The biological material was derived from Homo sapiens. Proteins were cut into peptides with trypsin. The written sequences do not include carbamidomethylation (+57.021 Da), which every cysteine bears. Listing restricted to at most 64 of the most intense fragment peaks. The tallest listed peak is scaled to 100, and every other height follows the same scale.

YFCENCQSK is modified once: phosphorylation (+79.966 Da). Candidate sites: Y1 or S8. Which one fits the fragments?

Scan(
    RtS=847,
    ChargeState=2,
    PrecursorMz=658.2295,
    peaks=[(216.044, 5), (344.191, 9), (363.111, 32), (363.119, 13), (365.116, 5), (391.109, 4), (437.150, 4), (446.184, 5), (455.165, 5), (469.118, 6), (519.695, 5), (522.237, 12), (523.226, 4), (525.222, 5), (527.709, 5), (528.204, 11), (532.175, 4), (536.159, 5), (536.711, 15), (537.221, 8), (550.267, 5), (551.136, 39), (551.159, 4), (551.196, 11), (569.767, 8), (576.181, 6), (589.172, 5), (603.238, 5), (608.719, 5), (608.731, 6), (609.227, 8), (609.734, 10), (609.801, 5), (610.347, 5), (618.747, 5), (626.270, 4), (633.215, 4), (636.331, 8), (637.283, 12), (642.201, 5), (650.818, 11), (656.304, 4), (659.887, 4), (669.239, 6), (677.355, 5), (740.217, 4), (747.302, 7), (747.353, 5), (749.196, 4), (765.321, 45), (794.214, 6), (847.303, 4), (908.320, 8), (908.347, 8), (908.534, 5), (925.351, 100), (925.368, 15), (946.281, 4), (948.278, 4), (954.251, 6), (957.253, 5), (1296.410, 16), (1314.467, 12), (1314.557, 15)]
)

The site that agrees with b3 at 551.136, y6 at 765.321 and y7 at 925.351 is Y1 and not S8. The site turns out to be Y1: Y(+79.97)FCENCQSK.

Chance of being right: 0.99
Labelled peaks: {"y4": 522.237, "y6": 765.321, "y7": 925.351, "y8^2": 536.711, "b2": 391.109, "b3": 551.136, "b5": 794.214, "b6": 954.251, "y3-H2O": 344.191, "y6-H2O": 747.302, "y7-NH3": 908.320, "y8-H2O^2": 527.709, "y8-NH3^2": 528.204, "a1": 216.044, "a2": 363.111, "parent-H3PO4^2": 609.227, "int FCE": 437.150, "int FCEN": 551.196, "parent-H3PO4^2+i": 609.734}